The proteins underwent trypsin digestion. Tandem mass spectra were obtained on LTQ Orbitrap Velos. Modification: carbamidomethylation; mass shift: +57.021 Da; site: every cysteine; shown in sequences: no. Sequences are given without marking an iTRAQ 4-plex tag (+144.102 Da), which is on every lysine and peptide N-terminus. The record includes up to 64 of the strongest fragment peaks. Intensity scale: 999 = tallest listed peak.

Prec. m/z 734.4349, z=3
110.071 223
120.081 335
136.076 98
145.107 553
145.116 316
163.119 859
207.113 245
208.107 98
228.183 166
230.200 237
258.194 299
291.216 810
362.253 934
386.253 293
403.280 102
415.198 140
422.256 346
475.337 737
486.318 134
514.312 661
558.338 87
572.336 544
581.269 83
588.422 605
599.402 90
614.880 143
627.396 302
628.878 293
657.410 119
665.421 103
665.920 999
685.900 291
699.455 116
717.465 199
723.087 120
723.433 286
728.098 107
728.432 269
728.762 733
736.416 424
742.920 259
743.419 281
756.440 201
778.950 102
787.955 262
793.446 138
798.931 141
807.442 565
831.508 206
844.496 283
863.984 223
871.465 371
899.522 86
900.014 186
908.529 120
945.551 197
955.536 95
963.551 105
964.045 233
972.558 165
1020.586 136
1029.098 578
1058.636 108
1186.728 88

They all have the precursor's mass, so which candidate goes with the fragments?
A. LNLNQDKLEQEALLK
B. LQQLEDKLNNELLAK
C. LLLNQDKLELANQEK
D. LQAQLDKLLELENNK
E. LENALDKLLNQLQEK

Select B (LQQLEDKLNNELLAK). Matched b and y fragment ions: 7 for A, 26 for B, 3 for C, 5 for D and 3 for E.

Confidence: secure, 99%
Peak assignments: 230.200 is a(1); 258.194 is b(1); 291.216 is y(1); 362.253 is y(2); 386.253 is b(2); 475.337 is y(3); 486.318 is a(3); 514.312 is b(3); 572.336 is b(7)^2+; 588.422 is y(4); 599.402 is a(4); 627.396 is b(4); 628.878 is b(8)^2+; 657.410 is y(9)-17^2+; 665.920 is y(9)^2+; 685.900 is b(9)^2+; 699.455 is y(5)-18; 717.465 is y(5); 723.433 is y(10)^2+; 728.432 is precursor-18^3+; 728.762 is precursor-17^3+; 742.920 is b(10)^2+; 743.419 is b(10)^2+ isotope; 756.440 is b(5); 778.950 is y(11)-18^2+; 787.955 is y(11)^2+; 798.931 is b(11)-17^2+; 807.442 is b(11)^2+; 831.508 is y(6); 844.496 is y(12)^2+; 863.984 is b(12)^2+; 871.465 is b(6); 899.522 is y(13)-18^2+; 900.014 is y(13)-17^2+; 908.529 is y(13)^2+; 945.551 is y(7); 963.551 is y(14)-18^2+; 964.045 is y(14)-17^2+; 972.558 is y(14)^2+; 1058.636 is y(8)